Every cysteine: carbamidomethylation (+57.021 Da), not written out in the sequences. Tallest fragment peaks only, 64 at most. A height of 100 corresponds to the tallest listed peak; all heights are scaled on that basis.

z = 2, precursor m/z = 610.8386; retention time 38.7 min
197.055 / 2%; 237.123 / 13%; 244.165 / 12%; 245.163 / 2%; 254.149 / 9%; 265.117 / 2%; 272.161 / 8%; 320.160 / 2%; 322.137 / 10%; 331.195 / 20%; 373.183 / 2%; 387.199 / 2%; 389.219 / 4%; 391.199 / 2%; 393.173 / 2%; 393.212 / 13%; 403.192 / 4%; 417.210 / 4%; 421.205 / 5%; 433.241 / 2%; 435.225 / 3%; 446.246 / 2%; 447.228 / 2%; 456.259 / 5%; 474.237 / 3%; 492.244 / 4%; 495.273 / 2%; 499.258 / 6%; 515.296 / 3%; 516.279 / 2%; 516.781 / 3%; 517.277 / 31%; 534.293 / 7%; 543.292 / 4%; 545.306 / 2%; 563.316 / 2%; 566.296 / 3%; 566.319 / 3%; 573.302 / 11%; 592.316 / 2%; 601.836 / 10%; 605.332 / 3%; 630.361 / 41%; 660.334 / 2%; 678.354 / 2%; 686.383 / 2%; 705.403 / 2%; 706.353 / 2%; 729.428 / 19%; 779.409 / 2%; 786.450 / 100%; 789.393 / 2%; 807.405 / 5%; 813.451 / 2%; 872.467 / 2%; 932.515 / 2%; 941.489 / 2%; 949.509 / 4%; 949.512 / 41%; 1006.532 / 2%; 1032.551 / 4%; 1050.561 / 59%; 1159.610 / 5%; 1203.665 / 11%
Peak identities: y_2 244.17; y_3 331.20; y_4 517.28; y_5 630.36; y_6 729.43; y_7 786.45; y_8 949.51; y_9 1050.56; b_3 272.16; b_4 435.23; b_5 492.24; y_9-H2O 1032.55; y_9-H2O^2 516.78; b_3-H2O 254.15; b_4-H2O 417.21; b_5-H2O 474.24; b_6-H2O 573.30; b_7-H2O 686.38; b_8-H2O 872.47; precursor-H2O^2 601.84; internal TY-CO 237.12; internal TY 265.12; internal YGV 320.16; internal TYG 322.14; internal IWS 387.20; internal VTYG 421.21; internal YGVI 433.24; internal GVIW 456.26
Likeliest peptide: AVTYGVIWSPK
Assignment confidence: 99%
Close rivals: -
PTMs: none
Monoisotopic mass: 1219.6601 Da
Precursor mass error: +2.1 ppm
Matched intensity: 79%
Backbone bonds with an ion: 8 of 10
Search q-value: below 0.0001
Organism: Caulobacter vibrioides
Residues whose order the peaks leave open: A1-V2, P10-K11

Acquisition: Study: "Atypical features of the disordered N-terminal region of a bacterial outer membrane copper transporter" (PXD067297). Organism of origin: Caulobacter vibrioides NA1000. Sample conditions: strain: NA1000; medium: PYE. Protein digestion was performed with trypsin. The mass spectrometer used for acquisition was timsTOF Pro.